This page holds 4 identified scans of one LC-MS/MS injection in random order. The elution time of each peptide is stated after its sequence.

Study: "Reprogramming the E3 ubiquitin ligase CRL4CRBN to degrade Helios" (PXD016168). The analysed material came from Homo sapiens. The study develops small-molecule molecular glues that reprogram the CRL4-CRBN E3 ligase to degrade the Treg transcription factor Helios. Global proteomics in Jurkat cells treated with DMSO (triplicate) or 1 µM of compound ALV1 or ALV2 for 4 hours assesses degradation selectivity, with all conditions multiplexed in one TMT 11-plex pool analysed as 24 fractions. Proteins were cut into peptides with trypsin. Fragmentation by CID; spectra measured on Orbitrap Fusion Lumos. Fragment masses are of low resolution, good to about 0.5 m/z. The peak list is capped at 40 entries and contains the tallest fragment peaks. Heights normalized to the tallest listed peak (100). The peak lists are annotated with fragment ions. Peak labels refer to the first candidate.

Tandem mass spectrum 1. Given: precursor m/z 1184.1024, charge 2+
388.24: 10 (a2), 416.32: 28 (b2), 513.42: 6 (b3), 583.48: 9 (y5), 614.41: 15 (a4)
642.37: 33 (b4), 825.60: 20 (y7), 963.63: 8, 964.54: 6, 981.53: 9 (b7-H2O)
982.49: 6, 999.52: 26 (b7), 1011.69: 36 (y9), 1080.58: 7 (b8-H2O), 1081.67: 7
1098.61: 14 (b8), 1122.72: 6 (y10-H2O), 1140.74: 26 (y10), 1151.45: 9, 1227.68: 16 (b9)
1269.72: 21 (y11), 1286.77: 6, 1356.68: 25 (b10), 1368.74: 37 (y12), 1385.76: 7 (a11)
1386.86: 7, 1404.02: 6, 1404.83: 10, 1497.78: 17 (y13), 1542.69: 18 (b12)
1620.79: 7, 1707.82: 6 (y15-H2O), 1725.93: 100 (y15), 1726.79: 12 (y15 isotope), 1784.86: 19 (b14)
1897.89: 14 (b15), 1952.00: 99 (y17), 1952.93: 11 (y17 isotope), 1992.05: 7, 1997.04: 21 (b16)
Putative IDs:
#1 [TMT6plex]-GEPEPMEVEEGELEIVPVR: secure
RT: 155.0 min

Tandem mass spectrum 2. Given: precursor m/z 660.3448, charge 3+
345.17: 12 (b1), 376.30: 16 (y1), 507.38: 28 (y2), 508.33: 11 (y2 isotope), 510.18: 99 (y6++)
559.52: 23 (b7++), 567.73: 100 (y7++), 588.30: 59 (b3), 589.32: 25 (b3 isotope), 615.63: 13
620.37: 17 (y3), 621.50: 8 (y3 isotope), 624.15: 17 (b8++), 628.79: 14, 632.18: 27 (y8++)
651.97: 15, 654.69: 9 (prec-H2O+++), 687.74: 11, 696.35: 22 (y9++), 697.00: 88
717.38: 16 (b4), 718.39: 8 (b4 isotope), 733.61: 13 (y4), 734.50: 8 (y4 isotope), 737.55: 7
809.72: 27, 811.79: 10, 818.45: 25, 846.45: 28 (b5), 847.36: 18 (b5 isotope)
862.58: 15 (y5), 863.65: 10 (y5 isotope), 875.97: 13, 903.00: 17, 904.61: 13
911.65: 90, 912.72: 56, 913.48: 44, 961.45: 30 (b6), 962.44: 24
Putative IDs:
#1 [TMT6plex]-DQDEEDRELIMK[TMT6plex]: secure
RT: 54.7 min

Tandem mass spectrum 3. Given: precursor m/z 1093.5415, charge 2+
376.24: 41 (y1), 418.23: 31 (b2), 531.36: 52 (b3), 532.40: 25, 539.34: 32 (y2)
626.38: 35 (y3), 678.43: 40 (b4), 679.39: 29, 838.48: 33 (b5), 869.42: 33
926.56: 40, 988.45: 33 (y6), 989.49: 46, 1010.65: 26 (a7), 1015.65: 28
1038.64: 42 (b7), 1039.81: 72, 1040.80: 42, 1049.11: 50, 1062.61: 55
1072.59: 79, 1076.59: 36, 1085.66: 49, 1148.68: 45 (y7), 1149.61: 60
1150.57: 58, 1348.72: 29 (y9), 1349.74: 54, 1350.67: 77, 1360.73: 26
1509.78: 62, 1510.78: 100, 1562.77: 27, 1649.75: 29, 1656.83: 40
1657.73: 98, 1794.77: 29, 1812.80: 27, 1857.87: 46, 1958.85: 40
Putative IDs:
#1 [TMT6plex]-TSLFC[Carbamidomethyl]SLC[Carbamidomethyl]C[Carbamidomethyl]TTSYK[TMT6plex]: secure
RT: 141.8 min

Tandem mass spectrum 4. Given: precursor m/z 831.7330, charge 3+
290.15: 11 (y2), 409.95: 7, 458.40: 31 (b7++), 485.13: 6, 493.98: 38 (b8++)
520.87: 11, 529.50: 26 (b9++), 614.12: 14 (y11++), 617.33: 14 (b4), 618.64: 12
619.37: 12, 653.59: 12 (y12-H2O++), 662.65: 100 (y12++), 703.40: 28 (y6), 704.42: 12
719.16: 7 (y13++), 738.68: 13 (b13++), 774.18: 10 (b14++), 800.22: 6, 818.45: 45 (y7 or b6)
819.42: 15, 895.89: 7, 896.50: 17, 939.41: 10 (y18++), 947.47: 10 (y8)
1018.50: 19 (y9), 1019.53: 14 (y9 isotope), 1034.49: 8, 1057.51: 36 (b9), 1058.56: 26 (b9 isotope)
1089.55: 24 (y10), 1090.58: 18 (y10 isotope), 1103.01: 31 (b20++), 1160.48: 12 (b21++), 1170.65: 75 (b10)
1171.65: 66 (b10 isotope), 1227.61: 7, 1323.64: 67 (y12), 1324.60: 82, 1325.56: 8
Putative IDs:
#1 [TMT6plex]-SQGDSNPAAIPHAAEDIQGDDR: secure
RT: 42.3 min